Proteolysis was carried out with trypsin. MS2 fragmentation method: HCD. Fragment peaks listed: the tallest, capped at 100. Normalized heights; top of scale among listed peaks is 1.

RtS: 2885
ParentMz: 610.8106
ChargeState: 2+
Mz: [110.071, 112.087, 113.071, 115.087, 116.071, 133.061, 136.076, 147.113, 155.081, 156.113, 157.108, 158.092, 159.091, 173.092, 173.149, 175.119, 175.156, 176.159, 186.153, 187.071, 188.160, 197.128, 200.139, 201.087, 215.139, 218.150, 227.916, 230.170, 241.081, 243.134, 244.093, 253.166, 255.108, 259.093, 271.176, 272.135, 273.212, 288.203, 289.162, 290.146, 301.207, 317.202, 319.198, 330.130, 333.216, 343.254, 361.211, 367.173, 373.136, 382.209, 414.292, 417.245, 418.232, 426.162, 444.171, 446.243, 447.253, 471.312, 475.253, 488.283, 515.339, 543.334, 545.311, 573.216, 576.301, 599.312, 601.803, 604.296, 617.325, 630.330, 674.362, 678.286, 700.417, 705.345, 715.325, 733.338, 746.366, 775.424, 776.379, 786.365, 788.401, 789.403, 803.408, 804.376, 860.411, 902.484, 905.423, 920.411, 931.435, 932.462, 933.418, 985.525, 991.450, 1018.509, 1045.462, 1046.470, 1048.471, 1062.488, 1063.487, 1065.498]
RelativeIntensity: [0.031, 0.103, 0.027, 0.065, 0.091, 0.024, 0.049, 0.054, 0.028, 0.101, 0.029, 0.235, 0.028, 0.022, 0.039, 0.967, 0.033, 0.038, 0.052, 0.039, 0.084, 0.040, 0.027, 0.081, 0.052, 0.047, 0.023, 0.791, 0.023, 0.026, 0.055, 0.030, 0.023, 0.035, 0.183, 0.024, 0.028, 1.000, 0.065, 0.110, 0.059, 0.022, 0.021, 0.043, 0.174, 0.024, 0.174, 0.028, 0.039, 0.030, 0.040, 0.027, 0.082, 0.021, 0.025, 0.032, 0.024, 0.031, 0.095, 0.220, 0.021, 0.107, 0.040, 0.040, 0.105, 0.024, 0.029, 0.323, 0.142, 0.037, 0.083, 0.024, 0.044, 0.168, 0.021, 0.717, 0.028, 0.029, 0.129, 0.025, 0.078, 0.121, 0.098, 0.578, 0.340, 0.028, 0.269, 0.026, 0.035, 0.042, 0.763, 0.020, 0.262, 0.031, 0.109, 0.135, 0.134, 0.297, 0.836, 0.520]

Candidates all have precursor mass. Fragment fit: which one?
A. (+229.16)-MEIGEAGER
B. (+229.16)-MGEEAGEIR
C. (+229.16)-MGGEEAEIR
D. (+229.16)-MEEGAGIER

(+229.16)-MGGEEAEIR, listed as C.

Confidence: almost certain
Ions assigned: 288.203 = y2 | 175.119 = y1 | 230.170 = intact tag | 933.418 = b7 | 733.338 = b5 | 804.376 = b6 | 860.411 = y8 | 604.296 = b4 | 905.423 = a7 | 158.092 = y1-NH3 | 488.283 = y4 | 271.176 = y2-NH3 | 333.216 = a1 | 361.211 = b1 | 705.345 = a5 | 617.325 = y5 | 776.379 = a6 | 576.301 = a4 | 112.087 = Imm-R-NH3 | 475.253 = b3 | 418.232 = b2 | 201.087 = int EA | 244.093 = int GGE | 215.139 = int EI-CO | 330.130 = int EEA | 187.071 = int GE | 373.136 = int GGEE | 259.093 = int EE | 157.108 = y1-H2O | 601.803 = parent-H2O^2 | 746.366 = y6 | 417.245 = y3 | 243.134 = int EI | 786.365 = b6-H2O | 599.312 = y5-H2O | 241.081 = int EE-H2O | 173.092 = int EA-CO | 715.325 = b5-H2O